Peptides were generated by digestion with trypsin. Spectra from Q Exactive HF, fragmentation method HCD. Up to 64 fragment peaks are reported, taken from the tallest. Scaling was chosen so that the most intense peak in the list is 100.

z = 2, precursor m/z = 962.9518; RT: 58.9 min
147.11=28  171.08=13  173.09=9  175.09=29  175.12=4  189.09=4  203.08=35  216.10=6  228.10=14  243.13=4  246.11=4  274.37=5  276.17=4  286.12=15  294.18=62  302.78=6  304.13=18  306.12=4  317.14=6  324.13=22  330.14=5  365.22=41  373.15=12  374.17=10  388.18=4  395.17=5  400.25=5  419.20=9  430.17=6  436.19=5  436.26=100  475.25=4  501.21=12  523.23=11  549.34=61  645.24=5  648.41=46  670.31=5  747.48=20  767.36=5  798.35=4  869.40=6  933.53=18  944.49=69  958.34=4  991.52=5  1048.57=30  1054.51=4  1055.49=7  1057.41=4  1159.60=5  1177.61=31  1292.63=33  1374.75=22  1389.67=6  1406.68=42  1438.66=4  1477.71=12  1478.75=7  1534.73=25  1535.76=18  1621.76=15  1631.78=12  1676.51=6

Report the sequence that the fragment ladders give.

Neutral precursor mass: 1923.889 Da, from m/z 962.9518 at charge 2+.

y-ion series, C-terminus onward, starting at 19.018 (water plus a proton):
y1 147.11: +128.09 = K
y2 294.18: +147.07 = F
y3 365.22: +71.04 = A
y4 436.26: +71.04 = A
y5 549.34: +113.08 = L/I
y6 648.41: +99.07 = V
y7 747.48: +99.07 = V
y8 933.53: +186.05 = E(+57.02)
y9 1048.57: +115.04 = D
y10 1177.61: +129.04 = E
y11 1292.63: +115.02 = D
y12 1406.68: +114.05 = N
y13 1477.71: +71.03 = A
y14 1534.73: +57.02 = G
y15 1621.76: +87.03 = S
Delta (MH+ - last y): 303.14 = a gap (could be M(+15.99) + R, in either order)

b series read N-terminus first; origin at a proton (1.007):
b2 203.08: +202.07 = a gap (could be A + M, or D + S, in either order)
b3 304.13: +101.05 = T

From these steps alone: [202.07]TSGANDEDE(cam)VVLAAFK. Mass does not tell L from I, so L stands for either.

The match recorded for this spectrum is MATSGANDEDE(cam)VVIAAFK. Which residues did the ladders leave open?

- MA: calculated 202.078, observed 202.07
Calculated mass 1923.888 Da; observed 1923.889 Da.

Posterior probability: 0.90
Assignments: 147.11 y1; 171.08 int TS-H2O; 173.09 int AT; 175.09 a2; 189.09 int TS; 203.08 b2; 216.10 int SGA; 228.10 int TSG-H2O; 246.11 int TSG; 276.17 y2-H2O; 286.12 b3-H2O; 294.18 y2; 304.13 b3; 317.14 int ATSG; 365.22 y3; 373.15 b4-H2O; 430.17 b5-H2O; 436.26 y4; 501.21 b6-H2O; 549.34 y5; 648.41 y6; 747.48 y7; 933.53 y8; 1048.57 y9; 1159.60 y10-H2O; 1177.61 y10; 1292.63 y11; 1389.67 y12-NH3; 1406.68 y12; 1477.71 y13; 1534.73 y14; 1621.76 y15